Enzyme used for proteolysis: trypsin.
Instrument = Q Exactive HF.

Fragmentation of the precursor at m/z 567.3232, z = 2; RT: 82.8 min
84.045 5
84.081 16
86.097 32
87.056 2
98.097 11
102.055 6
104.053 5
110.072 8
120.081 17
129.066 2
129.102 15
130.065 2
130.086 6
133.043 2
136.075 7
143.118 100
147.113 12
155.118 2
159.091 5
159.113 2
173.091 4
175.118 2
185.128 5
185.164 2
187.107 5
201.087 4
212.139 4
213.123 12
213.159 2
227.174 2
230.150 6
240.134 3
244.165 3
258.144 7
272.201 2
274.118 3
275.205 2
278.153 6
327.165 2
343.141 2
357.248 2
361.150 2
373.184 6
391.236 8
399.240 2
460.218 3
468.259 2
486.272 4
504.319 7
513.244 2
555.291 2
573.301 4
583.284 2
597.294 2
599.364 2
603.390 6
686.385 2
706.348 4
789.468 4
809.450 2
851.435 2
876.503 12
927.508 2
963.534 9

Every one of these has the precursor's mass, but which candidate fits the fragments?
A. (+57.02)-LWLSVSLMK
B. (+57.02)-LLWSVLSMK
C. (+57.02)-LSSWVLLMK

C, sequence (+57.02)-LSSWVLLMK. The b and y ions that match come to 4 for A, 3 for B and 9 for C.

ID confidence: 90%
Fragment matches: {"147.113": "y1", "278.153": "y2", "391.236": "y3", "504.319": "y4", "603.390": "y5", "789.468": "y6", "876.503": "y7", "963.534": "y8", "258.144": "b2", "129.102": "y1-H2O", "130.086": "y1-NH3", "240.134": "b2-H2O", "327.165": "b3-H2O", "513.244": "b4-H2O", "143.118": "a1", "230.150": "a2", "185.164": "internal-VL-CO", "213.159": "internal-VL", "227.174": "internal-LL", "274.118": "internal-SW", "343.141": "internal-SSW-H2O", "361.150": "internal-SSW", "373.184": "internal-SWV", "399.240": "internal-WVL", "460.218": "internal-SSWV", "486.272": "internal-SWVL", "84.081": "immonium K-NH3", "86.097": "immonium L/I", "104.053": "immonium M", "159.091": "immonium W"}